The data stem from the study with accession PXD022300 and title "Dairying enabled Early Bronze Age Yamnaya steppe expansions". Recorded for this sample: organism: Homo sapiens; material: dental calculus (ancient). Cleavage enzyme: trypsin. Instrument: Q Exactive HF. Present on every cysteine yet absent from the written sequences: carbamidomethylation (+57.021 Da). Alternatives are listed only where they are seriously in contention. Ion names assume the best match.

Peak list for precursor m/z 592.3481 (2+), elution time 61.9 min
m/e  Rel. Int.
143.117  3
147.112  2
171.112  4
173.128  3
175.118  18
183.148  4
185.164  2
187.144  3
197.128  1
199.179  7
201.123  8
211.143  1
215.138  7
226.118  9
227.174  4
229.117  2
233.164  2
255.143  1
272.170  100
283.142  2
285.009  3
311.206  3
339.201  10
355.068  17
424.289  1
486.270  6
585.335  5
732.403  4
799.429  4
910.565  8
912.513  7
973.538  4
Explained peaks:
m/z 175.118: y1
m/z 183.148: a2
m/z 211.143: b2
m/z 226.118: int. PGA
m/z 255.143: y2-NH3
m/z 272.170: y2
m/z 311.206: a4
m/z 339.201: b4
m/z 486.270: y4
m/z 585.335: y5
m/z 732.403: y6
m/z 912.513: b9
m/z 973.538: y9
Putative peptide: LPGALFVVDPR
Posterior probability: 50%
Other contenders: LPGAIFVVDPR 50%
Measured neutral mass: 1182.682 Da